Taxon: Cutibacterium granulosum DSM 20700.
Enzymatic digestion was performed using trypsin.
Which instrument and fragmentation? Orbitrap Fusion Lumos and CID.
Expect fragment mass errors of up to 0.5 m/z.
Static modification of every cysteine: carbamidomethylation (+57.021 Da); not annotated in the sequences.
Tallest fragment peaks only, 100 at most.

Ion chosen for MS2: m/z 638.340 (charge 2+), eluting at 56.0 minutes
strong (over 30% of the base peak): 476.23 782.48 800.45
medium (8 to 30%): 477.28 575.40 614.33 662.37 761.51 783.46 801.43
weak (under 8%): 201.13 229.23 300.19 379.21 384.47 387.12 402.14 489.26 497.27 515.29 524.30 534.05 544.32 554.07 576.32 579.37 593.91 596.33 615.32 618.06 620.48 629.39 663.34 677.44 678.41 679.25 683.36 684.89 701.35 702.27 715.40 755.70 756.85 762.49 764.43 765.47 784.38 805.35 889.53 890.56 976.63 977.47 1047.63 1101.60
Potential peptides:
* DIASQVSVPGFR: firm, 99%
Chemical formula: C56H90N16O18 | Theoretical neutral mass: 1274.6619 Da | Share of listed intensity explained: 85% | Bond coverage: 9 of 11 | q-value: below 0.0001 | Protein: Trigger factor (tig, U1FFQ4) | Protein positions: 34-45 | Protein's organism: Cutibacterium granulosum | Neutral mass: 1274.665 Da | Order not fixed by the main ion series: D1-I2, G10-F11
Fragment annotation:
  300.19 b3
  379.21 y3
  387.12 b4
  476.23 y4
  477.28 y4 isotope
  515.29 b5
  524.30 y10++
  575.40 y5
  576.32 y5 isotope
  614.33 b6
  615.32 b6 isotope
  629.39 prec-H2O++
  662.37 y6
  663.34 y6 isotope
  683.36 b7-H2O
  701.35 b7
  702.27 b7 isotope
  761.51 y7
  762.49 y7 isotope
  782.48 b8-H2O
  800.45 b8
  801.43 b8 isotope
  889.53 y8
  890.56 y8 isotope
  976.63 y9
  977.47 y9 isotope
  1047.63 y10
  1101.60 b11